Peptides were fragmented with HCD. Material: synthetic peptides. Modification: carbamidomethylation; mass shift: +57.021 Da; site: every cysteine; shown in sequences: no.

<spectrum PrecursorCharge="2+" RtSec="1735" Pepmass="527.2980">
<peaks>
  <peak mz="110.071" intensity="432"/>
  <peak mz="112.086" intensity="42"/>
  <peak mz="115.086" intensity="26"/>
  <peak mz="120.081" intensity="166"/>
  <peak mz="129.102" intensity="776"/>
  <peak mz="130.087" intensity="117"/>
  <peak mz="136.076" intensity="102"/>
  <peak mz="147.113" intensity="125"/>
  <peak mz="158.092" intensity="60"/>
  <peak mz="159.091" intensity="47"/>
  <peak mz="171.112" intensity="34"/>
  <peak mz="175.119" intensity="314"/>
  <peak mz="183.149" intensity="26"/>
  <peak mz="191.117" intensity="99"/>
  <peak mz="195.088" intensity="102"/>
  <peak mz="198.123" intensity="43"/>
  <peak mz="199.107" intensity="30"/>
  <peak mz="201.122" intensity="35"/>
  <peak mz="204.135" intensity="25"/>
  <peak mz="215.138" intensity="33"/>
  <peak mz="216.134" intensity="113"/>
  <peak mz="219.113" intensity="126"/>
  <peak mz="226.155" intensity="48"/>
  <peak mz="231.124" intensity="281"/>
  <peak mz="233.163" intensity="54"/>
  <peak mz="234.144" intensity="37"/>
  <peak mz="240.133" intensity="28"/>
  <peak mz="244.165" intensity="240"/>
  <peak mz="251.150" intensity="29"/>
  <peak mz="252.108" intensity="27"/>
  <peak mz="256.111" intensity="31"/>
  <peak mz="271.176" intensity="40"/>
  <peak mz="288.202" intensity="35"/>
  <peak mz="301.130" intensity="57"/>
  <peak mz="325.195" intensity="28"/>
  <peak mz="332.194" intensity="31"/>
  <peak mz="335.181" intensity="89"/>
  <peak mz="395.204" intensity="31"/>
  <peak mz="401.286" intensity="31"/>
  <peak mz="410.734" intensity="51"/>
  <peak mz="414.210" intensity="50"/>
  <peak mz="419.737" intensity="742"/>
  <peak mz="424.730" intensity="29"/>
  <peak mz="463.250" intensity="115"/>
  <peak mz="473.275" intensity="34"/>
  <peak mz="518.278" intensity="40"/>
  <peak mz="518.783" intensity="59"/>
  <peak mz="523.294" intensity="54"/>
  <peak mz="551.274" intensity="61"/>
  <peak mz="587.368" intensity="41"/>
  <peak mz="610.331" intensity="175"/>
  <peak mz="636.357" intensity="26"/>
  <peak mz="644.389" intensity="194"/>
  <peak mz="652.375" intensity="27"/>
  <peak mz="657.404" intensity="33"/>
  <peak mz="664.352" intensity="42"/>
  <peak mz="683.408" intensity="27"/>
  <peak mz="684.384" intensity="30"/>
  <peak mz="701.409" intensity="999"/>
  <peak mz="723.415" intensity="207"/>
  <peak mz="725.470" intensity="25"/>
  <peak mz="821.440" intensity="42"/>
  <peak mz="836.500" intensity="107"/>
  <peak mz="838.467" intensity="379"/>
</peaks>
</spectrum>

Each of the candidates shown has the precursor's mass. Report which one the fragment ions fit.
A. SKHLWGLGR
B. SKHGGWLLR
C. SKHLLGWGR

Option B.

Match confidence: highly likely
Interpreted peaks:
175.119,y1
288.202,y2
401.286,y3
587.368,y4
644.389,y5
701.409,y6
838.467,y7
419.737,y7^2
216.134,b2
158.092,y1-NH3
271.176,y2-NH3
684.384,y6-NH3
821.440,y7-NH3
198.123,b2-H2O
199.107,b2-NH3
335.181,b3-H2O
325.195,a3
518.783,prec-NH3^2
195.088,internal-HG
252.108,internal-HGG
301.130,internal-GGW
414.210,internal-GGWL
110.071,immonium H
112.086,immonium R-NH3
159.091,immonium W